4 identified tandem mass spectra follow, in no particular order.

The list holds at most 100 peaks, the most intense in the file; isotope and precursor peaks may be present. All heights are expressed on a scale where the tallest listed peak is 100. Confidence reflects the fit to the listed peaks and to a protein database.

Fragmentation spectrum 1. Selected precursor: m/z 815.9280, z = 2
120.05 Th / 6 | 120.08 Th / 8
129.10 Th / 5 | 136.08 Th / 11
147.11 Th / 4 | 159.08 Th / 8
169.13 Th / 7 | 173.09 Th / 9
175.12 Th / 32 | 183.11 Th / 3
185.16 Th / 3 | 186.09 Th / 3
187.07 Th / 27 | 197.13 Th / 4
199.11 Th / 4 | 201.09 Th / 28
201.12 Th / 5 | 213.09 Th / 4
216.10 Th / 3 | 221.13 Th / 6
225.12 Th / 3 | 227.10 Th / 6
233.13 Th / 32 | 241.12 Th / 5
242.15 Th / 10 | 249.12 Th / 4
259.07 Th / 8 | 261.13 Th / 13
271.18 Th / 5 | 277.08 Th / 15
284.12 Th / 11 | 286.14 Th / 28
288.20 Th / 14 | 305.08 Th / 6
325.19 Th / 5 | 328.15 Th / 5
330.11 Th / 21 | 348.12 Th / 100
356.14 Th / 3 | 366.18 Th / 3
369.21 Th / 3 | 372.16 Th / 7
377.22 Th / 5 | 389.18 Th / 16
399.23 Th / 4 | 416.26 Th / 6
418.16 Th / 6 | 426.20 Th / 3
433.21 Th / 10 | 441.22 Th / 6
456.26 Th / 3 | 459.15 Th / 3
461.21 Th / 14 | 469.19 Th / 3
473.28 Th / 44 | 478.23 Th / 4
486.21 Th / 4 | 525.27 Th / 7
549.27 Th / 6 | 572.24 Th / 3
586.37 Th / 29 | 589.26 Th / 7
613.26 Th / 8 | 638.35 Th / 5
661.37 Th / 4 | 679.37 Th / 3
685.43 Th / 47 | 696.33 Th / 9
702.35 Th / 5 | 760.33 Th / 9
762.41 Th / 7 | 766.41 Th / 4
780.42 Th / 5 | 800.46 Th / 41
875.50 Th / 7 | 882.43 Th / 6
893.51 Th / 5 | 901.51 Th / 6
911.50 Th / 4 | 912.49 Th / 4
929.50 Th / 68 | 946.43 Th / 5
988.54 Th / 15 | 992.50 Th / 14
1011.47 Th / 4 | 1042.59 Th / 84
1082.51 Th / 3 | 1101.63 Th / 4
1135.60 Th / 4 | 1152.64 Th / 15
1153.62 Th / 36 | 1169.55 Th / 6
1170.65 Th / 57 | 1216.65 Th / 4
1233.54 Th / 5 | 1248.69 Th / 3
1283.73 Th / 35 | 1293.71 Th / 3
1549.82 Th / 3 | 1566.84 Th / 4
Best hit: AEM[Oxidation]IQLEDVLGQLR
Chance of being right: 0.95
Other candidates: SEMIQLEDVLGQLR (prob. 0.05)
Another sequence also explains some of the peaks.
Mods: oxidation on M3; Cleavages seen: 12 of 13; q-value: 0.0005; Stretches of unproven order: A1-E2
Annotation, taking the likeliest candidate:
* 173.09 = a2
* 175.12 = y1
* 186.09 = internal-GQ
* 201.09 = b2
* 233.13 = internal-M[Oxidation]I-CO
* 242.15 = internal-IQ
* 259.07 = internal-EM[Oxidation]-H2O
* 261.13 = internal-M[Oxidation]I
* 271.18 = y2-NH3
* 277.08 = internal-EM[Oxidation]
* 284.12 = b3-CH4SO
* 288.20 = y2
* 330.11 = b3-H2O
* 348.12 = b3
* 389.18 = internal-M[Oxidation]IQ
* 416.26 = y3
* 433.21 = a4
* 461.21 = b4
* 473.28 = y4
* 486.21 = internal-QLED
* 525.27 = b5-CH4SO
* 572.24 = b5-NH3
* 586.37 = y5
* 589.26 = b5
* 638.35 = b6-CH4SO
* 685.43 = y6
* 702.35 = b6
* 800.46 = y7
* 911.50 = y8-H2O
* 929.50 = y8
* 1042.59 = y9
* 1152.64 = y10-H2O
* 1153.62 = y10-NH3
* 1170.65 = y10
* 1283.73 = y11

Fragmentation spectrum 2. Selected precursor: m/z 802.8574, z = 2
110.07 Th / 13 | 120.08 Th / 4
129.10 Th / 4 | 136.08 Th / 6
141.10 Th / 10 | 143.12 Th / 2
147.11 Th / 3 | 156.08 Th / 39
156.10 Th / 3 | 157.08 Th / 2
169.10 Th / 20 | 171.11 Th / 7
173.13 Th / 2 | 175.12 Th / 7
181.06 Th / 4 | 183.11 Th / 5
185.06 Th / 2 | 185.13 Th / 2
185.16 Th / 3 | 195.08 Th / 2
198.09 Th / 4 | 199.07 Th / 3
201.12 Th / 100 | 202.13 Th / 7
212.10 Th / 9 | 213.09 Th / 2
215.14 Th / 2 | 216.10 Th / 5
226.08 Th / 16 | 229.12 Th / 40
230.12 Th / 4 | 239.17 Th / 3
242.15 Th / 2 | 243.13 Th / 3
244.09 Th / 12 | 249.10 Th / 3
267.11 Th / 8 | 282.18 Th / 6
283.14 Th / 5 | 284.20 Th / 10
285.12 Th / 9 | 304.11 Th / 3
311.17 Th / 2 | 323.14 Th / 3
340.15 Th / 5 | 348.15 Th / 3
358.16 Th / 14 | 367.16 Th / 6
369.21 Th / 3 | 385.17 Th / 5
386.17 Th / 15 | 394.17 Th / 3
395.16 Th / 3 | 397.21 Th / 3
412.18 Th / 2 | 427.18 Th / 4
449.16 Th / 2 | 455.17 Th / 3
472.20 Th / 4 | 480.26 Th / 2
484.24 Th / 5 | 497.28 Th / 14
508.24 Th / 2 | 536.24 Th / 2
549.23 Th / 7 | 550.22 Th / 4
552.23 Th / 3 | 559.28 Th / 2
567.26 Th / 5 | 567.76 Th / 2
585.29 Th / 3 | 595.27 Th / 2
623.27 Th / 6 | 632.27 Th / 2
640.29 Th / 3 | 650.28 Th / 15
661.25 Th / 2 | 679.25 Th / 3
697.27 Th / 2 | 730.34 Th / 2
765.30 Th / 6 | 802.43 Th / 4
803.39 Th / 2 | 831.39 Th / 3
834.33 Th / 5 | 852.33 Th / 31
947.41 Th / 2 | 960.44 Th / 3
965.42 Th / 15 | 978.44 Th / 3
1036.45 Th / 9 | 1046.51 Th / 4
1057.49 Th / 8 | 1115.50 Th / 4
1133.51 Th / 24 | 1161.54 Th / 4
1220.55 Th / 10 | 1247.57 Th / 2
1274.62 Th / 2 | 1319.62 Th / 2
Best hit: DIENPAISDTYTEH
Chance of being right: 0.99
Mods: none; Cleavages seen: 12 of 13; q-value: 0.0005; Stretches of unproven order: D1-I2
Annotation:
* 110.07 = immonium H
* 136.08 = immonium Y
* 141.10 = internal-PA-CO
* 156.08 = y1
* 157.08 = y1 isotope
* 169.10 = internal-PA
* 185.13 = internal-AI
* 201.12 = a2
* 202.13 = a2 isotope
* 212.10 = internal-NP
* 215.14 = internal-IE-CO
* 216.10 = internal-EN-CO
* 226.08 = internal-EN-H2O
* 229.12 = b2
* 230.12 = b2 isotope
* 243.13 = internal-IE
* 244.09 = internal-EN
* 267.11 = y2-H2O
* 282.18 = internal-PAI
* 283.14 = internal-NPA
* 285.12 = y2
* 304.11 = internal-SDT
* 340.15 = b3-H2O
* 358.16 = b3
* 369.21 = internal-PAIS
* 386.17 = y3
* 412.18 = internal-ENPA
* 455.17 = b4-NH3
* 472.20 = b4
* 484.24 = internal-PAISD
* 549.23 = y4
* 552.23 = b5-NH3
* 567.26 = y10^2+
* 585.29 = internal-PAISDT
* 623.27 = b6-NH3
* 632.27 = y5-H2O
* 640.29 = b6
* 650.28 = y5
* 765.30 = y6
* 834.33 = y7-H2O
* 852.33 = y7
* 947.41 = y8-H2O
* 965.42 = y8
* 1036.45 = y9
* 1115.50 = y10-H2O
* 1133.51 = y10

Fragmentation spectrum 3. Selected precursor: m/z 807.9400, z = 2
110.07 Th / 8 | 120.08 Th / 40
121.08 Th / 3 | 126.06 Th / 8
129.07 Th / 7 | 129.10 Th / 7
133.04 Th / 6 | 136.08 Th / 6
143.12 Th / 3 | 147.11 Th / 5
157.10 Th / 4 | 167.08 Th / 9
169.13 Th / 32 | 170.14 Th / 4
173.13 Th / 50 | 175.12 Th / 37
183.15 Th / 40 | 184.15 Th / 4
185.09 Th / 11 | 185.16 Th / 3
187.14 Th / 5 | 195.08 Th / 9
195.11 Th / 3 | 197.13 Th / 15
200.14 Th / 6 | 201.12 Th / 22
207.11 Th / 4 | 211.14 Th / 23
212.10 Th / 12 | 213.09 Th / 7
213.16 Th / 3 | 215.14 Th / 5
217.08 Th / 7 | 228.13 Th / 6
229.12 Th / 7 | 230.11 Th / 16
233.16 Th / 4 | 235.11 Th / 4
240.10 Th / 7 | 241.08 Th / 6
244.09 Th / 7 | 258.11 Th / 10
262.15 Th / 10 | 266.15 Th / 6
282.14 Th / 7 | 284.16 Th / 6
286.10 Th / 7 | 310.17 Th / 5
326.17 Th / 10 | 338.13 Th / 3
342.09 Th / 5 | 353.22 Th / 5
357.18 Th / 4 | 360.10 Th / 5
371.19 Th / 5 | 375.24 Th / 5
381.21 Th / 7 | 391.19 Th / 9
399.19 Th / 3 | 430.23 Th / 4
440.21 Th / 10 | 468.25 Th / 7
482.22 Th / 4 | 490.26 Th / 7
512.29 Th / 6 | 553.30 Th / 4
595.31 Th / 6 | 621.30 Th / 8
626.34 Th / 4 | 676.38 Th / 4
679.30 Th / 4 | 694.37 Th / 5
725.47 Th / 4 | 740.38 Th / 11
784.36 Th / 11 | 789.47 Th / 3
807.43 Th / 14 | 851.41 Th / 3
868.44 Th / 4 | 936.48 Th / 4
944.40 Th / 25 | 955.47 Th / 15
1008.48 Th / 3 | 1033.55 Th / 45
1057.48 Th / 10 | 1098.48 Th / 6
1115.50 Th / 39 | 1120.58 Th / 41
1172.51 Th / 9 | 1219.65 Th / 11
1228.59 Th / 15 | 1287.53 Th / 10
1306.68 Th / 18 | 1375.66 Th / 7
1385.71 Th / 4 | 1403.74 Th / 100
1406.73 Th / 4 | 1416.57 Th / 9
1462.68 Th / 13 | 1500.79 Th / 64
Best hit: LPPSVSPELVLFC[Carbamidomethyl]R as its M+1 isotope
Chance of being right: 0.99
Mods: carbamidomethylation on C13; Cleavages seen: 10 of 13; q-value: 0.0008; Stretches of unproven order: P7-L9, F12-C13
Annotation:
* 120.08 = immonium F
* 121.08 = immonium F isotope
* 133.04 = immonium C(cam)
* 175.12 = y1
* 183.15 = a2
* 184.15 = a2 isotope
* 211.14 = b2
* 266.15 = internal-PSV-H2O
* 282.14 = internal-PPS
* 284.16 = internal-PSV
* 371.19 = internal-PSVS
* 381.21 = internal-PPSV
* 468.25 = internal-PPSVS
* 482.22 = y3
* 595.31 = y4
* 694.37 = y5
* 1033.55 = y8
* 1120.58 = y9
* 1219.65 = y10
* 1306.68 = y11
* 1385.71 = y12-H2O
* 1403.74 = y12
* 1500.79 = y13

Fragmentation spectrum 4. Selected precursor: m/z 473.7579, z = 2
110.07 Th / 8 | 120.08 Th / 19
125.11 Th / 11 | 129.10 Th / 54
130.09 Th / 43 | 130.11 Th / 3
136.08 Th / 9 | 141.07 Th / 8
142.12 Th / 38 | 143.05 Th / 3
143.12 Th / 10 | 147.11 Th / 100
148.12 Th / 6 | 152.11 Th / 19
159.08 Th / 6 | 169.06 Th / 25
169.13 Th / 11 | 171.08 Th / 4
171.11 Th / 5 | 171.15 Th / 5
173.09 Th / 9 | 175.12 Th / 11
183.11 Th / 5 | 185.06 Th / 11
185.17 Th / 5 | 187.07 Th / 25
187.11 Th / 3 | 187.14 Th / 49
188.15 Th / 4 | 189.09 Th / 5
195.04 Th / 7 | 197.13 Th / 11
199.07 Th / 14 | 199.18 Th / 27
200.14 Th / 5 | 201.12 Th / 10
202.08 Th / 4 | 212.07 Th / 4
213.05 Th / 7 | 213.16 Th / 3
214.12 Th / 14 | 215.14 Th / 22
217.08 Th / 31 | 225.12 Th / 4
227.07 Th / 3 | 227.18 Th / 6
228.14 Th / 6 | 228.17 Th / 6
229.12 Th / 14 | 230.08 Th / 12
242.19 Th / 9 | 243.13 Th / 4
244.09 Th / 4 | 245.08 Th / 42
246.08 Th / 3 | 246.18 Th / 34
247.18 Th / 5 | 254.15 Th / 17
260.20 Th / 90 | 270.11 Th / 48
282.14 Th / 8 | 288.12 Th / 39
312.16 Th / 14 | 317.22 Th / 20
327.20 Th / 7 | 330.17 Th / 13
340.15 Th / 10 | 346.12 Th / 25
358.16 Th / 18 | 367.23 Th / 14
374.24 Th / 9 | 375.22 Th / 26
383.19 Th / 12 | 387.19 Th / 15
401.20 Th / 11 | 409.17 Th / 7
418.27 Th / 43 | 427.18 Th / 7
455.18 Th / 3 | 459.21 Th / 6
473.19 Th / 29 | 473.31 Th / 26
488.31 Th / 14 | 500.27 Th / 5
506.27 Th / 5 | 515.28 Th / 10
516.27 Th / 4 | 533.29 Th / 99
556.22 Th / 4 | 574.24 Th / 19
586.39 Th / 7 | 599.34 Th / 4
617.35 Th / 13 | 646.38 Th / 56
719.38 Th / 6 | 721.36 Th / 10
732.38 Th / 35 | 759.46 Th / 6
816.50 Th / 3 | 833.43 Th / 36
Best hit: LTDEIDIK
Chance of being right: 0.90
Other candidates: DTLEDLIK (prob. 0.10)
Another sequence also explains some of the peaks.
Mods: none; Cleavages seen: 7 of 7; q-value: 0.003; Stretches of unproven order: none
Annotation, taking the likeliest candidate:
* 129.10 = y1-H2O
* 130.09 = y1-NH3
* 130.11 = y1-H2O isotope
* 147.11 = y1
* 148.12 = y1 isotope
* 187.14 = a2
* 188.15 = a2 isotope
* 197.13 = b2-H2O
* 215.14 = b2
* 242.19 = y2-H2O
* 260.20 = y2
* 312.16 = b3-H2O
* 330.17 = b3
* 340.15 = internal-DEI-H2O
* 346.12 = internal-TDE
* 358.16 = internal-DEI
* 375.22 = y3
* 459.21 = b4
* 473.19 = internal-DEID
* 488.31 = y4
* 599.34 = y5-H2O
* 617.35 = y5
* 732.38 = y6
* 833.43 = y7

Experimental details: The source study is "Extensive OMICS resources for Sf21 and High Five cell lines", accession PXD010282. Species listed for the study: Spodoptera frugiperda and Trichoplusia ni. The peptides result from digestion with trypsin. Fragment peaks have been charge-reduced to 1+ wherever their charge could be determined.